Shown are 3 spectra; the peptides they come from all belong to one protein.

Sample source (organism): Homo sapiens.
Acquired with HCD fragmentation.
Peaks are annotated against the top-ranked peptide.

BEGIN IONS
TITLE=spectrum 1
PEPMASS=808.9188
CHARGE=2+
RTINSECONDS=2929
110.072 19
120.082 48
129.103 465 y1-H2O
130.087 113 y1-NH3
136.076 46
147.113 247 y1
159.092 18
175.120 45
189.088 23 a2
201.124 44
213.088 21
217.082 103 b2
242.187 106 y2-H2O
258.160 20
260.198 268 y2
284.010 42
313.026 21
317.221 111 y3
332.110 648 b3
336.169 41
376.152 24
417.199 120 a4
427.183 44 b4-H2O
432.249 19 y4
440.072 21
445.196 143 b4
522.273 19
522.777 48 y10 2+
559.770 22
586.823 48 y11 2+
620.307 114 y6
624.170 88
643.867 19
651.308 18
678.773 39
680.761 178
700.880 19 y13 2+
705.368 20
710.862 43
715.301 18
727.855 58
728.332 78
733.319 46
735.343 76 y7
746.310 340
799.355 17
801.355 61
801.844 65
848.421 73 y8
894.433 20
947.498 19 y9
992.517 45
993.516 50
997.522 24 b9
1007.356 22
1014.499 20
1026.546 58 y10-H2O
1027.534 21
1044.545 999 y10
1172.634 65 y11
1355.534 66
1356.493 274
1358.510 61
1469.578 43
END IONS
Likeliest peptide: SEDLKPVIDGMDGIK [0.99]

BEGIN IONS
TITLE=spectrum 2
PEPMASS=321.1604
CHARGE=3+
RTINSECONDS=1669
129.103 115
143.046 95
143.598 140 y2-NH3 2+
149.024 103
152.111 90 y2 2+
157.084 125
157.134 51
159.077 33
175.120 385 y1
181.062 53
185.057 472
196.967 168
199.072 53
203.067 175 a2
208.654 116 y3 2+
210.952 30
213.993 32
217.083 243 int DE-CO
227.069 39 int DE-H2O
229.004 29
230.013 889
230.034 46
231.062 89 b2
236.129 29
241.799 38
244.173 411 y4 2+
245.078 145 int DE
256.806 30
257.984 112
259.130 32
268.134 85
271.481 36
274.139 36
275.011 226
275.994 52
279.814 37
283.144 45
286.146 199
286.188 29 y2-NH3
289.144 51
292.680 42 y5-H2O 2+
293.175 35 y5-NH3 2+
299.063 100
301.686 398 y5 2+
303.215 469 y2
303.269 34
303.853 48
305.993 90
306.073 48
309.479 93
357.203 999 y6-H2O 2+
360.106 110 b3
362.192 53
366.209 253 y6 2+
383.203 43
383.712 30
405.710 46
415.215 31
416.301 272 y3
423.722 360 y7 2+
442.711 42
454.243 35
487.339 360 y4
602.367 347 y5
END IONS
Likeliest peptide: DDEDAIKR [0.99]

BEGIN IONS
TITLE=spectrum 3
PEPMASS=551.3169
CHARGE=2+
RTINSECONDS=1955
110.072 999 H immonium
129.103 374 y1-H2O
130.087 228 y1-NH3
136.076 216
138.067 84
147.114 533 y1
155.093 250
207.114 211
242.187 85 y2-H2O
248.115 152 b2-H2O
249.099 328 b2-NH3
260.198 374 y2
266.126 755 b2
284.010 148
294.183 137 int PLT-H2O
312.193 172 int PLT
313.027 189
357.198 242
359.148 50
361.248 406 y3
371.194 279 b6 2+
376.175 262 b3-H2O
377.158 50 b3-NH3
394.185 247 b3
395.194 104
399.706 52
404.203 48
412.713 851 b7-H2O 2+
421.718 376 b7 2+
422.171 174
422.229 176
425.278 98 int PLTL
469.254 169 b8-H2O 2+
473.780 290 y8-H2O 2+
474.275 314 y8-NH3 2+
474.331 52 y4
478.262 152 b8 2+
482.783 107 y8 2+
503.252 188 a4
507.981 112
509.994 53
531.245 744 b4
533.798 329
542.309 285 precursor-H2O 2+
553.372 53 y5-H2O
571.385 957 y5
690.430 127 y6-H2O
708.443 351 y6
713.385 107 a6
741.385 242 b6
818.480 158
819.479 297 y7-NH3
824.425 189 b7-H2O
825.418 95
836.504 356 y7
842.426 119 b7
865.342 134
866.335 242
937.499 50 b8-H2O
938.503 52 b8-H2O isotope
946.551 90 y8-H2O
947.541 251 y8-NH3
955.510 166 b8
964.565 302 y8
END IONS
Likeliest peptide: HQQHPLTLK [0.99]

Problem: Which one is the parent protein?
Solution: Protein kinase C zeta type (PRKCZ, Q05513).

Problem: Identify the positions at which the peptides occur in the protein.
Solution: HQQHPLTLK (51-59), SEDLKPVIDGMDGIK (228-242), DDEDAIKR (562-569).

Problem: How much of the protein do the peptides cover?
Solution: 32 of 592 residues, which is 5%.